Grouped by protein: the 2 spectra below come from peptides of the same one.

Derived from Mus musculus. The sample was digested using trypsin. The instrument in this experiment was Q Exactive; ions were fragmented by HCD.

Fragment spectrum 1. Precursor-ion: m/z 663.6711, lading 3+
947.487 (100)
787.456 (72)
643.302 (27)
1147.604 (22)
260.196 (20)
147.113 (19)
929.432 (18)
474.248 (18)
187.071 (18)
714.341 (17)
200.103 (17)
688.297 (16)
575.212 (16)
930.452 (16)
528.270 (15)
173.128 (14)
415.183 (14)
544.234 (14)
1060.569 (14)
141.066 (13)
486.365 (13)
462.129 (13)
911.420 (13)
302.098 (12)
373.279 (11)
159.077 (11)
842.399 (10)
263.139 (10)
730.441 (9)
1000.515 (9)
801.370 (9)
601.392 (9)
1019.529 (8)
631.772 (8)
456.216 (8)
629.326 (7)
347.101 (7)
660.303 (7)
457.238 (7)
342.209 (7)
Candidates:
  ADDK[GG]VAQSLC[Carbamidomethyl]GEDLIIK (confidence 0.99)
Matched peaks: {"147.113": "y1", "260.196": "y2", "373.279": "y3", "486.365": "y4", "601.392": "y5", "730.441": "y6", "787.456": "y7", "947.487": "y8", "474.248": "y8^2+", "1060.569": "y9", "1147.604": "y10", "187.071": "b2", "302.098": "b3", "544.234": "b4", "643.302": "b5", "714.341": "b6", "842.399": "b7", "929.432": "b8", "930.452": "y8-NH3", "629.326": "y11-H2O^2+", "911.420": "b8-H2O", "456.216": "b8-H2O^2+", "159.077": "a2", "200.103": "int AQ", "347.101": "int C[Carbamidomethyl]GE", "415.183": "int GEDL", "457.238": "int DK[GG]V", "462.129": "int C[Carbamidomethyl]GED"}

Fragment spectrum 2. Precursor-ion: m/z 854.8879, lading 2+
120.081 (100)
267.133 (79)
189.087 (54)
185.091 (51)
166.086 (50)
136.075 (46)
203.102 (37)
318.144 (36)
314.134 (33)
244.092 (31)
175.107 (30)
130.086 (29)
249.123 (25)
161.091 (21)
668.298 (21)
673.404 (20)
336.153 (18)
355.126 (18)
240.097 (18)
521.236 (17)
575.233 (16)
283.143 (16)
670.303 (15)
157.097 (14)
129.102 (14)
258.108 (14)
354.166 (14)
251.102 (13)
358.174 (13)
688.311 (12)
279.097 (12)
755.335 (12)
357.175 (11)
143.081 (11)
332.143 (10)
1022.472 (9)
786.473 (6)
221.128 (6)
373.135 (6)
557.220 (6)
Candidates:
  TTEQDLK[GG]DYFSTF (confidence 0.99)
Matched peaks: {"166.086": "y1", "267.133": "y2", "354.166": "y3", "203.102": "b2", "332.143": "b3", "575.233": "b5", "688.311": "b6", "249.123": "y2-H2O", "336.153": "y3-H2O", "185.091": "b2-H2O", "314.134": "b3-H2O", "557.220": "b5-H2O", "670.303": "b6-H2O", "175.107": "a2", "161.091": "int ST-CO", "189.087": "int ST", "240.097": "int EQ-H2O", "244.092": "int QD", "251.102": "int DY-CO", "258.108": "int EQ", "279.097": "int DY", "355.126": "int EQD-H2O", "357.175": "int QDL", "358.174": "int K[GG]D", "373.135": "int EQD", "521.236": "int K[GG]DY", "120.081": "imm. F", "136.075": "imm. Y"}

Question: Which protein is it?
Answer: TAR DNA-binding protein 43 (Tardbp, Q921F2).

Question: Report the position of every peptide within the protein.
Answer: TTEQDLKDYFSTF (115-127), ADDKVAQSLCGEDLIIK (235-251).

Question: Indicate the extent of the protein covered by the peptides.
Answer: 7% (30 of 414 residues).